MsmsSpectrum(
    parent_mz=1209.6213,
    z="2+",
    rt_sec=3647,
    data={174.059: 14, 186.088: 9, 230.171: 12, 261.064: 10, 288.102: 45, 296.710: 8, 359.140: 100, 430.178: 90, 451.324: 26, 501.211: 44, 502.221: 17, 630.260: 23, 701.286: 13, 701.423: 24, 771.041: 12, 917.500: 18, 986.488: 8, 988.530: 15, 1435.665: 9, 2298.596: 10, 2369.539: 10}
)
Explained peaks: 451.324 y1+ +K(tmtpro) | 701.423 y3+ +SY | 917.500 y5+ +TD | 988.530 y6+ +A | 174.059 b1+ +(ac)-M | 288.102 b2+ +N | 359.140 b3+ +A | 430.178 b4+ +A | 501.211 b5+ +A | 630.260 b6+ +E | 701.286 b7+ +A | 186.088 int NA
Likeliest peptide: (ac)-MNAAAEAEFNILLATDSYK(tmtpro)
Assignment confidence: high
Mods: acetylation on the N-terminus and a TMTpro tag on K19; Formula: C101[13C]7H169N23[15N]2O35S; Error: +7.1 ppm; Explained intensity: 81%; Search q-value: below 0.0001; Protein match: Nicotinamide phosphoribosyltransferase (Nampt, Q99KQ4); Measured neutral mass: 2417.228 Da

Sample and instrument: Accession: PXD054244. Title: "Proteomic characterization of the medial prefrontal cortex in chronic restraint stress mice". Organism(s): Mus musculus. Recorded for this sample: material: medial prefrontal cortex. The protease here was trypsin. The experiment used Orbitrap Fusion Lumos as its mass spectrometer.